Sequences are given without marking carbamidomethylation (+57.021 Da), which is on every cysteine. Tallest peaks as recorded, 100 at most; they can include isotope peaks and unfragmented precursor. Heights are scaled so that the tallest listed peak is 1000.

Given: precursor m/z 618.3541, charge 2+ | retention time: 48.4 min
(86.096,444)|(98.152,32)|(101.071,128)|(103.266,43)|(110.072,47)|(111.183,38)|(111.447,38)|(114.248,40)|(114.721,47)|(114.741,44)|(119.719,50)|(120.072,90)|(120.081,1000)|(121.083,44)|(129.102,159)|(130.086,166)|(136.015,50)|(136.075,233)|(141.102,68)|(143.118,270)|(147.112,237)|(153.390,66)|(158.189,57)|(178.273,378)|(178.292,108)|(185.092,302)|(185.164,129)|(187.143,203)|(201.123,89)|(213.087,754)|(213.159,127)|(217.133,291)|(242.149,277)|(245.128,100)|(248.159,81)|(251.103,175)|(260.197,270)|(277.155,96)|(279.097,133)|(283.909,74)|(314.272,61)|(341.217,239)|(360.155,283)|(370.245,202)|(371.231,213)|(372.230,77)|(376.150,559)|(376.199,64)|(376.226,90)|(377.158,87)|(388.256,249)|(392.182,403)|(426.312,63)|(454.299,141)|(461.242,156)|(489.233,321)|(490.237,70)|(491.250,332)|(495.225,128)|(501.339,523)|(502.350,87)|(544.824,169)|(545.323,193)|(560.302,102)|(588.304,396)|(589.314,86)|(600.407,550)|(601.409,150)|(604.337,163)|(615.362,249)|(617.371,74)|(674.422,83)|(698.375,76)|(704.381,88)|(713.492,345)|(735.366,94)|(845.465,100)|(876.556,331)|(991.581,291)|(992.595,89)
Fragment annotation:
m/z 86.10: imm. L/I
m/z 101.07: imm. Q
m/z 120.08: imm. F
m/z 121.08: imm. F isotope
m/z 129.10: y1-H2O
m/z 130.09: y1-NH3
m/z 136.08: imm. Y
m/z 147.11: y1
m/z 185.09: PD-CO internal
m/z 185.16: LV-CO internal
m/z 213.09: PD internal
m/z 213.16: LV internal
m/z 217.13: a2
m/z 242.15: IQ internal
m/z 245.13: b2
m/z 251.10: DY-CO internal
m/z 260.20: y2
m/z 277.16: YL internal
m/z 279.10: DY internal
m/z 341.22: VIQ internal
m/z 360.16: b3
m/z 370.25: y3-H2O
m/z 371.23: y3-NH3
m/z 376.15: PDY internal
m/z 376.23: YLV internal
m/z 388.26: y3
m/z 392.18: DYL internal
m/z 454.30: LVIQ internal
m/z 489.23: PDYL internal
m/z 490.24: PDYL internal isotope
m/z 491.25: DYLV internal
m/z 501.34: y4
m/z 544.82: y9^2+
m/z 545.32: y9^2+ isotope
m/z 588.30: PDYLV internal
m/z 600.41: y5
m/z 601.41: y5 isotope
m/z 713.49: y6
m/z 735.37: b6
m/z 876.56: y7
m/z 991.58: y8
Peptide: FPDYLVIQIK - 99%
Modified residues: none
Calculated mass: 1234.6962 Da
Mass error: -2.0 ppm
Matched intensity: 75%
Cleavages seen: 9 of 9
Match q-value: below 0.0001
Neutral mass: 1234.694 Da
Cleavage: one end was not made by the enzyme

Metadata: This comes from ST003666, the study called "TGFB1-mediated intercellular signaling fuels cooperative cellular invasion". Species: Homo sapiens. Recorded for this sample: material: conditioned medium; strain: leader subpopulation. Peptides were generated by digestion with trypsin. Instrument: Thermo Orbitrap Fusion Lumos Tribrid; fragmentation: HCD.